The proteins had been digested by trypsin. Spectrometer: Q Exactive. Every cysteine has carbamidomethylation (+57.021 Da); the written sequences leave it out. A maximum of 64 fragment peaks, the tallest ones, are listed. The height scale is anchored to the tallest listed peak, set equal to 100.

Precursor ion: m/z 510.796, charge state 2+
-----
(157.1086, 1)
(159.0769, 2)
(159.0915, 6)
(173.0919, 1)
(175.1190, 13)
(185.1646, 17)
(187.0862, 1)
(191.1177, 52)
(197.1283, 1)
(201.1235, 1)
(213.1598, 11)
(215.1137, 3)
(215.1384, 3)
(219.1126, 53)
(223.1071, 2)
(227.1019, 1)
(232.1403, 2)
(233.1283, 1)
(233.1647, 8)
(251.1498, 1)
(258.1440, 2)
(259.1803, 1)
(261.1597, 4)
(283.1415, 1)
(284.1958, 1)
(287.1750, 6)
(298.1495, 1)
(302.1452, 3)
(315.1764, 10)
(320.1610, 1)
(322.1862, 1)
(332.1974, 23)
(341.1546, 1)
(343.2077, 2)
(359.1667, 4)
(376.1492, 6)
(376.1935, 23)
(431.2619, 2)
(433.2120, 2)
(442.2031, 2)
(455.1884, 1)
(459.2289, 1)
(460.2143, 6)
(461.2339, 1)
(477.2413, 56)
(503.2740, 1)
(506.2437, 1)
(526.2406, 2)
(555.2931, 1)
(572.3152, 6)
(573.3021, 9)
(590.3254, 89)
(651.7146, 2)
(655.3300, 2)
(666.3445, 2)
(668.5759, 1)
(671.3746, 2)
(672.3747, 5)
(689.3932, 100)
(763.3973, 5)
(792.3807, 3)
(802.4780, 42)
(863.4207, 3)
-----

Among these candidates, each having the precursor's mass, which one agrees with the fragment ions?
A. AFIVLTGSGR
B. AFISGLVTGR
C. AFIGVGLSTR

It's A: AFIVLTGSGR.

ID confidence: 99%
Peak labels: y7 689.3932, y6 590.3254, y5 477.2413, b2 219.1126, a2 191.1177, y8 802.4780, b3 332.1974, y4 376.1935, internal IV-CO 185.1646, y1 175.1190, internal IV 213.1598, y6-NH3 573.3021, internal FI-CO 233.1647, y6-H2O 572.3152, y5-NH3 460.2143, y4-NH3 359.1667, internal FI 261.1597, internal LT 215.1384, y3-NH3 302.1452, y2-NH3 215.1137, b4 431.2619, y2 232.1403, internal TG 159.0769, internal LT-H2O 197.1283, y5-H2O 459.2289, y1-H2O 157.1086